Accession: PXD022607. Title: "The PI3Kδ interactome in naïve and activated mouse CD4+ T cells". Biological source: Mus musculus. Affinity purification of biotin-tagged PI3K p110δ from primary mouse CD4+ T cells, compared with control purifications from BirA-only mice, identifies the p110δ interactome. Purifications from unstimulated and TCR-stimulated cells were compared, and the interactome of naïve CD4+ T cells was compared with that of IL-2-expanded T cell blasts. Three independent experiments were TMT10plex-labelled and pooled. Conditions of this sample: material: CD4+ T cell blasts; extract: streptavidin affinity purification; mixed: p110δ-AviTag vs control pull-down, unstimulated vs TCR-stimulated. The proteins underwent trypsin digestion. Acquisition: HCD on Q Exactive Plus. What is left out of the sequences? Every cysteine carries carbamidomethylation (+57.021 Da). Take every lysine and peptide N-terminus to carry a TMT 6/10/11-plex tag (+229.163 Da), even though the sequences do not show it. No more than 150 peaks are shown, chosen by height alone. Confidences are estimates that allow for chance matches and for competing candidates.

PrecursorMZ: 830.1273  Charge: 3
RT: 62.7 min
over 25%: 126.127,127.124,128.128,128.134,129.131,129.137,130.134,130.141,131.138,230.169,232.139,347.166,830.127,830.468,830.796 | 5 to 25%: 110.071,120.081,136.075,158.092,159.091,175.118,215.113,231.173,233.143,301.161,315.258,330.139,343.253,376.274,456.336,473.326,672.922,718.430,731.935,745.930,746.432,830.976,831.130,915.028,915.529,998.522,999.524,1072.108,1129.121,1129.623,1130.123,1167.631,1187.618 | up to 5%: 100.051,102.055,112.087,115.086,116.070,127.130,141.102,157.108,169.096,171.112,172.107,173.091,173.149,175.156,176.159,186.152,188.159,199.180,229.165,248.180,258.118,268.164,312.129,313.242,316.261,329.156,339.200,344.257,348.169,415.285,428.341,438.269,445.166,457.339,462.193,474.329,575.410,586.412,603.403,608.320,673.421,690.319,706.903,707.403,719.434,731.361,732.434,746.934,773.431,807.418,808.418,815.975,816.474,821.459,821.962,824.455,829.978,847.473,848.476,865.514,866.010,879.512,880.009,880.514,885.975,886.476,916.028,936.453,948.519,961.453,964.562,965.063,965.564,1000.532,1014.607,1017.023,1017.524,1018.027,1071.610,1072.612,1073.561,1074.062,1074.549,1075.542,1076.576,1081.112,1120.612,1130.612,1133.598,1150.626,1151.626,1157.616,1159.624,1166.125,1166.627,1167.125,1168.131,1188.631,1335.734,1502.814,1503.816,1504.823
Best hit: LLFDETQGKPAVAVVDN[+0.9840]GR 99%
Monoisotopic mass: 2487.3739 Da
Error: -5.5 ppm
Cleavages seen: 16 of 18
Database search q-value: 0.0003
Protein: Structural maintenance of chromosomes flexible hinge domain-containing protein 1 (Smchd1, Q6P5D8)
Protein positions: 169-187
Species: Mus musculus
Neutral mass: 2487.360 Da
Order taken from the database: P10-V12
Fragment assignments:
m/z 102.055: immonium E
m/z 112.087: immonium R-NH3
m/z 120.081: immonium F
m/z 126.127: reporter
m/z 127.124: reporter
m/z 127.130: reporter
m/z 128.128: reporter
m/z 128.134: reporter
m/z 129.131: reporter
m/z 129.137: reporter
m/z 130.134: reporter
m/z 130.141: reporter
m/z 131.138: reporter
m/z 141.102: internal PA-CO
m/z 157.108: y1-H2O
m/z 158.092: y1-NH3
m/z 169.096: internal PA
m/z 171.112: internal AV
m/z 175.118: y1
m/z 215.113: y2-NH3
m/z 230.169: intact tag
m/z 231.173: intact tag M+1
m/z 232.139: y2
m/z 233.143: y2 M+1
m/z 268.164: internal PAV
m/z 315.258: a1
m/z 316.261: a1 M+1
m/z 329.156: y3-H2O
m/z 330.139: y3-NH3
m/z 339.200: internal PAVA
m/z 343.253: b1
m/z 344.257: b1 M+1
m/z 347.166: y3
m/z 348.169: y3 M+1
m/z 415.285: internal GK
m/z 428.341: a2
m/z 438.269: internal PAVAV
m/z 445.166: y4-NH3
m/z 456.336: b2
m/z 457.339: b2 M+1
m/z 462.193: y4
m/z 575.410: a3
m/z 603.403: b3
m/z 706.903: y12 2+
m/z 707.403: y12 2+ M+1
m/z 718.430: b4
m/z 719.434: b4 M+1
m/z 731.361: y7
m/z 745.930: b9 2+
m/z 746.432: b9 2+ M+1
m/z 746.934: b9 2+ M+2
m/z 821.459: y14 2+
m/z 821.962: y14 2+ M+1
m/z 824.455: precursor-NH3 3+
m/z 830.127: precursor 3+
m/z 830.468: precursor 3+ M+1
m/z 830.796: precursor 3+ M+2
m/z 831.130: precursor 3+ M+3
m/z 847.473: b5
m/z 848.476: b5 M+1
m/z 879.512: b12 2+
m/z 880.009: b12 2+ M+1
m/z 880.514: b12 2+ M+2
m/z 885.975: y15 2+
m/z 886.476: y15 2+ M+1
m/z 915.028: b13 2+
m/z 915.529: b13 2+ M+1
m/z 916.028: b13 2+ M+2
m/z 948.519: b6
m/z 964.562: b14 2+
m/z 965.063: b14 2+ M+1
m/z 965.564: b14 2+ M+2
m/z 998.522: y10
m/z 999.524: y10 M+1
m/z 1000.532: y10 M+2
m/z 1017.023: y17 2+
m/z 1017.524: y17 2+ M+1
m/z 1018.027: y17 2+ M+2
m/z 1071.610: b16 2+
m/z 1072.108: b16 2+ M+1
m/z 1072.612: b16 2+ M+2
m/z 1073.561: y18 2+
m/z 1074.062: y18 2+ M+1
m/z 1076.576: b7
m/z 1120.612: b17-NH3 2+
m/z 1129.121: b17 2+
m/z 1129.623: b17 2+ M+1
m/z 1130.123: b17 2+ M+2
m/z 1133.598: b8